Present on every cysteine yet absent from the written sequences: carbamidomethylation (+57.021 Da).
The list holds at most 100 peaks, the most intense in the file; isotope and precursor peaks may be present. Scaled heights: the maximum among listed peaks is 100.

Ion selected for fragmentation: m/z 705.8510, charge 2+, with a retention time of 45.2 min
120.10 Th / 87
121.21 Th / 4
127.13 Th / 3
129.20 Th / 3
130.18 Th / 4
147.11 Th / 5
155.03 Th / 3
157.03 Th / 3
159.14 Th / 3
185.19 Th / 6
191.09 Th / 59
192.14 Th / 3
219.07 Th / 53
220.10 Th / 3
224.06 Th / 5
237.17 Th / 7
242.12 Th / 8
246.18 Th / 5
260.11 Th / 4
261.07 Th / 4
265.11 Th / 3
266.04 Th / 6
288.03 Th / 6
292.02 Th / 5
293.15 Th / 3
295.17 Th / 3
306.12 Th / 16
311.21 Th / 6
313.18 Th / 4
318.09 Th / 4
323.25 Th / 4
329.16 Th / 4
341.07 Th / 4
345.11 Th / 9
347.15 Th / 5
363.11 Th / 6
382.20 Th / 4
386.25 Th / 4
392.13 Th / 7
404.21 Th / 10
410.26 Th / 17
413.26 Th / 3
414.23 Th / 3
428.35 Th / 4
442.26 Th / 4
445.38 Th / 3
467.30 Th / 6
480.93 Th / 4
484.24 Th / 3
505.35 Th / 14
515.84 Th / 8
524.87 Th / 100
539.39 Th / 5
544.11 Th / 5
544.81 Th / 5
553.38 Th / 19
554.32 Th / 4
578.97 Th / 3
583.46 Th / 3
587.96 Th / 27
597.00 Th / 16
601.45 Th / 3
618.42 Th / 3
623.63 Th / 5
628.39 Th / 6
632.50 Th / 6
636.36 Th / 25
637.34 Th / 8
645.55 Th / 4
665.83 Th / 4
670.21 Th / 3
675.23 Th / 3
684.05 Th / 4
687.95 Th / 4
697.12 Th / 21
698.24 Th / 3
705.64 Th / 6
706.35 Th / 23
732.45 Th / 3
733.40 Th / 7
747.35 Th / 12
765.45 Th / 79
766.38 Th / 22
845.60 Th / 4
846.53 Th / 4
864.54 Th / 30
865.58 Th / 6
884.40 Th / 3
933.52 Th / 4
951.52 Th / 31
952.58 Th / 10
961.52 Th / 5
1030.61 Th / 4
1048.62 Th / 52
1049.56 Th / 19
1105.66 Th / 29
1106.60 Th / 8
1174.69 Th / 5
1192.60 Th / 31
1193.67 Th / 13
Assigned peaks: y1 +K = 147.11, y2 +V = 246.18, y3 +T = 347.15, y4 +G = 404.21, y5 +T = 505.35, y6 +M = 636.36, y7 +E = 765.45, y8 +V = 864.54, y9 +S = 951.52, y10 +P = 1048.62, y10++ = 524.87, y11 +G = 1105.66, y11++ = 553.38, y12 +S = 1192.60, y12++ = 597.00, b2 +FA = 219.07, b3 +S = 306.12, b4 +G = 363.11, y1-H2O = 129.20, y1-NH3 = 130.18, y4-H2O = 386.25, y8-H2O = 846.53, y9-H2O = 933.52, y10-H2O = 1030.61, y10-H2O++ = 515.84, y12-H2O = 1174.69, y12-H2O++ = 587.96, b4-H2O = 345.11, b5-H2O = 442.26, b7-H2O = 628.39, a2 = 191.09, y7-H2O or a8 = 747.35, parent-H2O++ = 697.12, y6 isotope = 637.34, y7 isotope = 766.38, y8 isotope = 865.58, y9 isotope = 952.58, y10 isotope = 1049.56, y11 isotope = 1106.60, y12 isotope = 1193.67
Shortlist:
1. FASGPSVEMTGTVK | 99%
Calculated monoisotopic mass: 1409.6861 Da
Precursor mass error: +1.0 ppm
Share of listed intensity explained: 68%
Bond coverage: 12 of 13
Residues whose order the peaks leave open: F1-A2

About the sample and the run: Source organism: Methylorubrum extorquens PA1. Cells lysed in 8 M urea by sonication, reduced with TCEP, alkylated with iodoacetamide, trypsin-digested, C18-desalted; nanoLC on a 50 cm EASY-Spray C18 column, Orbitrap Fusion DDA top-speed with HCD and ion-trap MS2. Conditions of this sample: strain: PA1; material: bacterial cells. The protein sample was treated with trypsin for digestion. Run on Orbitrap Fusion, fragmented with HCD. MS2 resolution: low (0.5 m/z tolerance).